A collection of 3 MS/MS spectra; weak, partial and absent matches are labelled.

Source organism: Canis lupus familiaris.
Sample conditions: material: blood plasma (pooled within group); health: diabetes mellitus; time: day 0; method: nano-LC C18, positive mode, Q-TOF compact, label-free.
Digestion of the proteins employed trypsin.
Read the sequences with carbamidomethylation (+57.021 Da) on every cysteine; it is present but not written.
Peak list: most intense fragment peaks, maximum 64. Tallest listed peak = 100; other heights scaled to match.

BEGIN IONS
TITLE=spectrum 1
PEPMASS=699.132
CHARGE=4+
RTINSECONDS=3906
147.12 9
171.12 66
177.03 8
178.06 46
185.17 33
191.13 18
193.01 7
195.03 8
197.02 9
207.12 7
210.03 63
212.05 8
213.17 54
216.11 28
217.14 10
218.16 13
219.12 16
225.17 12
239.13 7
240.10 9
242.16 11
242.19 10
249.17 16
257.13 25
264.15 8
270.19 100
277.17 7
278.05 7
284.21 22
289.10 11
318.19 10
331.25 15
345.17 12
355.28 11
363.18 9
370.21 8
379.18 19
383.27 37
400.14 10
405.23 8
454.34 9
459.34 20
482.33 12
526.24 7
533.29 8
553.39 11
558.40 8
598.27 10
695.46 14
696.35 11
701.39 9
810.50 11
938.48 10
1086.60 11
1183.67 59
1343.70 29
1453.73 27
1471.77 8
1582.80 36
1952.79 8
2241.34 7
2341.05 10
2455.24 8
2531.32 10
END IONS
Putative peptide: GLVLVAFSQYLQQCPFEDHVKLAK as its M+3 isotope
Match probability: 90%
Lower-ranked matches: GLVLVAFSQ(+0.98)YLQQCPFEDHVKLAK as its M+2 isotope 5%
Deamidation and a 13C precursor both add about 1 Da.
Cleavages seen: 17 of 23 | Protein's organism: Canis lupus | Neutral mass: 2792.499 Da (M+3 peak)
Identified fragments under the best match: 147.12 y1, 218.16 y2, 331.25 y3, 459.34 y4, 558.40 y5, 695.46 y6, 810.50 y7, 1086.60 y9, 1183.67 y10, 1343.70 y11, 1471.77 y12, 938.48 y15^2, 171.12 b2, 270.19 b3, 383.27 b4, 482.33 b5, 553.39 b6, 1453.73 y12-H2O, 1582.80 y13-NH3, 242.19 a3, 355.28 a4, 454.34 a5, 284.21 LVA internal, 318.19 VAF internal, 363.18 FSQ internal, 370.21 LQQ internal, 405.23 QYL internal, 526.24 FSQY internal, 533.29 QYLQ internal

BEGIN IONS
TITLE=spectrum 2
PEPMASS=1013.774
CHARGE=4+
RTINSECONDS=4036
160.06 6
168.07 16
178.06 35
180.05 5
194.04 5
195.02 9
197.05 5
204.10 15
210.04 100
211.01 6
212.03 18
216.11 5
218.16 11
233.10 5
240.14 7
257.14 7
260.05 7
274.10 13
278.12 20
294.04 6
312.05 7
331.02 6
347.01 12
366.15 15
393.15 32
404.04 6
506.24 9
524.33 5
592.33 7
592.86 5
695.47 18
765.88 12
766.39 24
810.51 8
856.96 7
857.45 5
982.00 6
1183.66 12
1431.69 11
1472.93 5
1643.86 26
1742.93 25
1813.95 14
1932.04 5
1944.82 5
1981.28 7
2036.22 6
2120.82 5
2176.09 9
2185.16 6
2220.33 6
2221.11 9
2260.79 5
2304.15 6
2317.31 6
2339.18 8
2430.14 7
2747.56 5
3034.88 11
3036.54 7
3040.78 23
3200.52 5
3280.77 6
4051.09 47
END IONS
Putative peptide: YNDLGEEHFRGLVLVAFSQYLQQCPFEDHVKLAK as its M+1 isotope
Match probability: 80%
Lower-ranked matches: another sequence or form 20%
Neutral mass: 4051.067 Da (M+1 peak)
Identified fragments: 218.16 y2, 695.47 y6, 810.51 y7, 1183.66 y10, 592.33 y10^2, 856.96 y14^2, 278.12 b2, 393.15 b3, 506.24 b4, 1431.69 b12, 765.88 b13^2, 1643.86 b14, 1742.93 b15, 1813.95 b16, 2176.09 b19, 2339.18 b20, 2221.11 y18-NH3, 4051.09 prec, 766.39 b13^2+i, 857.45 y14^2+i

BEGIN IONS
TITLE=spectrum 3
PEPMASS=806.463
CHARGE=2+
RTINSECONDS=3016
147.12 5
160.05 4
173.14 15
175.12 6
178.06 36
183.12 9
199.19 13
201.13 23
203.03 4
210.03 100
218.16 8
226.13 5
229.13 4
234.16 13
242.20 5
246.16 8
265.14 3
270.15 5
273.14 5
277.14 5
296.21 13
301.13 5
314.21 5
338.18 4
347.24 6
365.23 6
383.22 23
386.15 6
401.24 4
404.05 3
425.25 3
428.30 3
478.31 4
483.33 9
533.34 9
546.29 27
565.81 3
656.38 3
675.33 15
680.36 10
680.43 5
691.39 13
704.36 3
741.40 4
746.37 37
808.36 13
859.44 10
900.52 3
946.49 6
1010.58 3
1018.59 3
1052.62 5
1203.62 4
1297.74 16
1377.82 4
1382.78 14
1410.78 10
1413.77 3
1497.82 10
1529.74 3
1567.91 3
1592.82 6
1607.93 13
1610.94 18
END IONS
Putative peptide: LSISGTYDLKSVLSK as its M+1 isotope
Match probability: 99%
Lower-ranked matches: none found
Cleavages seen: 8 of 14 | Neutral mass: 1610.911 Da (M+1 peak)
Identified fragments: 347.24 y3, 533.34 y5, 1052.62 y9, 1297.74 y12, 1410.78 y13, 1497.82 y14, 201.13 b2, 314.21 b3, 401.24 b4, 1377.82 b13, 428.30 y4-H2O, 183.12 b2-H2O, 296.21 b3-H2O, 383.22 b4-H2O, 704.36 b7-H2O, 680.36 b13-H2O^2, 173.14 a2, 1610.94 prec